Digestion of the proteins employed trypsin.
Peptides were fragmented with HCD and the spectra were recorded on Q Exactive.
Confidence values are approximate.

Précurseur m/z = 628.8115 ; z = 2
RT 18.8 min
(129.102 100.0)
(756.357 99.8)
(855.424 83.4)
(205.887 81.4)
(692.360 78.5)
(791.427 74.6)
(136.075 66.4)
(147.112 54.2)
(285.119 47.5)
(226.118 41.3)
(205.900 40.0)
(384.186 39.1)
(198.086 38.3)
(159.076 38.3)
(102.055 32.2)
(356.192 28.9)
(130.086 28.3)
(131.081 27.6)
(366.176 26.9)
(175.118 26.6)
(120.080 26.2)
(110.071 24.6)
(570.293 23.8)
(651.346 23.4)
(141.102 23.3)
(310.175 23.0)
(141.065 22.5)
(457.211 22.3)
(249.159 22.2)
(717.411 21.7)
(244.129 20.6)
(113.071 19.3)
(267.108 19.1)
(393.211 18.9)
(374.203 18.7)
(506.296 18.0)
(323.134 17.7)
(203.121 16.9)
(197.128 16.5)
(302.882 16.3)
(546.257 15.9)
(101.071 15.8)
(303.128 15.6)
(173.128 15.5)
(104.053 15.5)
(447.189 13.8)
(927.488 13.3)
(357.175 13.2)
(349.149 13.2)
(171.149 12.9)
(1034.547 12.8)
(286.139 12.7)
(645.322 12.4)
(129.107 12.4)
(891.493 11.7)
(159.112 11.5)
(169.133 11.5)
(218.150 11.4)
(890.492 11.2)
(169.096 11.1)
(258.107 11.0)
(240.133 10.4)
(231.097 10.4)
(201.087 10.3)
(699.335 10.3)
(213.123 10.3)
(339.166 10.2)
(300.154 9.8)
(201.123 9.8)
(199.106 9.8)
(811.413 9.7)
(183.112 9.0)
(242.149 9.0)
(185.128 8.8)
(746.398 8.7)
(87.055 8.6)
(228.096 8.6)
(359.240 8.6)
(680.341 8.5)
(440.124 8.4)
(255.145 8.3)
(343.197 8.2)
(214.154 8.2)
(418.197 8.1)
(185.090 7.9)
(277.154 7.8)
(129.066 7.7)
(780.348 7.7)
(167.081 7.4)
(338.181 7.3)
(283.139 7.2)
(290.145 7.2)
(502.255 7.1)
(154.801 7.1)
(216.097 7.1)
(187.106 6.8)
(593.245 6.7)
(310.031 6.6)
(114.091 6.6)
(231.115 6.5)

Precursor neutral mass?
1255.608 Da, found by subtracting 1.00728 from the m/z and multiplying the difference by 2.

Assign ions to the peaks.
y1 +K = 147.11, y2 +Y = 310.18, y3 +M[+15.9949] = 457.21, y4 +L = 570.29, y5 +E = 699.34, y6 +G = 756.36, y7 +V = 855.42, b2 +GT = 159.08, b3 +G = 216.10, b4 +S = 303.13, y1-H2O = 129.10, y1-NH3 = 130.09, y3-CH4SO = 393.21, y4-CH4SO = 506.30, y6-CH4SO = 692.36, y7-CH4SO = 791.43, y8-CH4SO = 890.49, y10-CH4SO = 1034.55, b2-H2O = 141.07, b3-H2O = 198.09, b4-H2O = 285.12, b5-H2O = 384.19, a2 = 131.08, int. GSV-H2O = 226.12, int. GSV = 244.13, int. VGE = 286.14, int. GEL = 300.15, int. GSVV = 343.20, int. GELM[+15.9949] = 447.19, immonium E = 102.06, immonium M = 104.05, immonium Y = 136.08, y8-CH4SO isotope = 891.49

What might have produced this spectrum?
GTGSVVGELM[+15.9949]YK
Confidence in the match: near certain, 99%

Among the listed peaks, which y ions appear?
y1, y2, y3, y4, y5, y6 and y7.

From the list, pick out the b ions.
b2, b3 and b4.

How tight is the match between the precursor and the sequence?
The theoretical value, m/z 628.8132, yields a relative error of -2.7 ppm.

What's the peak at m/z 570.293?
The peak at m/z 570.293 is assigned to y4, which represents the last 4 residues (LMYK), charge 1+.